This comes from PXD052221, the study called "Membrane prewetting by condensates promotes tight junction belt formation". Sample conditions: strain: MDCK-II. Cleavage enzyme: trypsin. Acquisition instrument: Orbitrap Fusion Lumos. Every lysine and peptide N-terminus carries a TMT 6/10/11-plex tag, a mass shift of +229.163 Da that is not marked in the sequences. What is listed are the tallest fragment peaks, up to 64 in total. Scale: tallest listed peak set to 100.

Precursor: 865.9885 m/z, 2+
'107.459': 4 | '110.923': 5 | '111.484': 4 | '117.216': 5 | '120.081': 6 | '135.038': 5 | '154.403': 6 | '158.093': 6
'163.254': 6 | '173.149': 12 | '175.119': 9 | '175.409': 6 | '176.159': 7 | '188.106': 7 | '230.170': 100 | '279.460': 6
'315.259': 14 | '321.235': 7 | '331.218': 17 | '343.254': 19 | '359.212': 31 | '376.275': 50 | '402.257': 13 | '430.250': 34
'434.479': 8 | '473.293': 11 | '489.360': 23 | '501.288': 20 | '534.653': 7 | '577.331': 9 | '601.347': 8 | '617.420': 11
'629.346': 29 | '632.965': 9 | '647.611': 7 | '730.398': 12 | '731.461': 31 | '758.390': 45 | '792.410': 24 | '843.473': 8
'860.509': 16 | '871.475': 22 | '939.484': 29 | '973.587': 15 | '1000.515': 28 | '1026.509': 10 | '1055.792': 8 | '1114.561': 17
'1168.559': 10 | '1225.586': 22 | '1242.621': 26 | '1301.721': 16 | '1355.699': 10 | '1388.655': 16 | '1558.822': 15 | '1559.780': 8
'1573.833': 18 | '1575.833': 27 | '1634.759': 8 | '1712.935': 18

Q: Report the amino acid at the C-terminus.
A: Lysine, symbol K.

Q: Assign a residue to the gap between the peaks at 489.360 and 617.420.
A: A gap of 128.060 fits glutamine (Q), residue mass 128.059.

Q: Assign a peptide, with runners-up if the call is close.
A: EAAQELENQIK - 0.99

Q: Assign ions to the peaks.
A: 230.170 (cleaved tag) | 331.218 (a1) | 359.212 (b1) | 376.275 (y1) | 402.257 (a2) | 430.250 (b2) | 473.293 (a3) | 489.360 (y2) | 501.288 (b3) | 601.347 (a4) | 617.420 (y3) | 629.346 (b4) | 730.398 (a5) | 731.461 (y4) | 758.390 (b5) | 843.473 (y5-NH3) | 860.509 (y5) | 871.475 (b6) | 973.587 (y6) | 1000.515 (b7) | 1114.561 (b8) | 1225.586 (b9-NH3) | 1242.621 (b9) | 1301.721 (y9) | 1355.699 (b10)

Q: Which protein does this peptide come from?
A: Transmembrane protein 120A (TMEM120A, A0A8I3MTE7), residues 349 to 359 (shared; other genes: 1).

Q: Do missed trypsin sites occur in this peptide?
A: No.

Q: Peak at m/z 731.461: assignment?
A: m/z 731.461: y4, the last 4 residues (NQIK), charge 1+.

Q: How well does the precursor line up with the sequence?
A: The m/z should be 865.9881 in theory, so the error is +0.5 ppm.